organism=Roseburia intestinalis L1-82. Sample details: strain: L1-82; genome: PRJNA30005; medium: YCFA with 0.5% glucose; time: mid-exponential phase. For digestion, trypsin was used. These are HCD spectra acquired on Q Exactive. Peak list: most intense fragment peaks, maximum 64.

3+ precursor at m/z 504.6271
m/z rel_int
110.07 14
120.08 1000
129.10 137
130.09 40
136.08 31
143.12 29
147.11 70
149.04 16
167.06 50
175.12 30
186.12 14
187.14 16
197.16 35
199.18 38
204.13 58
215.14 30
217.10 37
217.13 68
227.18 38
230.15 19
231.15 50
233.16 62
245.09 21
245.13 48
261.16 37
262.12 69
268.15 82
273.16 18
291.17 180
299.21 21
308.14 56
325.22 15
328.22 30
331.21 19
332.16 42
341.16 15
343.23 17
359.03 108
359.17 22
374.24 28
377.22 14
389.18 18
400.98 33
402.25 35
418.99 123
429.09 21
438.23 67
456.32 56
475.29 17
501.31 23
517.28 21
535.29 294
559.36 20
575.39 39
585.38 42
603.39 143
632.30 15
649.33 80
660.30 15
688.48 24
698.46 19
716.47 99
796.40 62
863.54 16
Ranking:
1. KTLLFIFNPFSGK 99%
Modifications: none
Monoisotopic mass: 1510.8548 Da
Error: +3.1 ppm
Intensity explained: 80%
Cleavages seen: 11 of 12
From protein: Diacylglycerol kinase (dagK, C7G5D9)
Location: 5-17
Organism: Roseburia intestinalis
Residues whose order the peaks leave open: K1-T2
Ions assigned: Imm-F at 120.08, y1-H2O at 129.10, y1-NH3 at 130.09, y1 at 147.11, y2-H2O at 186.12, internal TL-CO at 187.14, internal LL-CO at 199.18, y2 at 204.13, internal TL at 215.14, internal PF-CO at 217.13, internal LL at 227.18, b2 at 230.15, internal LF-CO at 233.16, internal PF at 245.13, internal LF at 261.16, internal FN at 262.12, y5++ at 268.15, y3-H2O at 273.16, y3 at 291.17, b3-H2O at 325.22, internal TLL at 328.22, internal PFS at 332.16, b3 at 343.23, internal FNP at 359.17, internal LLF at 374.24, internal PFSG at 389.18, y4 at 438.23, b4 at 456.32, internal TLLF at 475.29, y5-H2O at 517.28, y5 at 535.29, a5 at 575.39, b5-H2O at 585.38, b5 at 603.39, y6-NH3 at 632.30, y6 at 649.33, a6 at 688.48, b6-H2O at 698.46, b6 at 716.47, y7 at 796.40, b7 at 863.54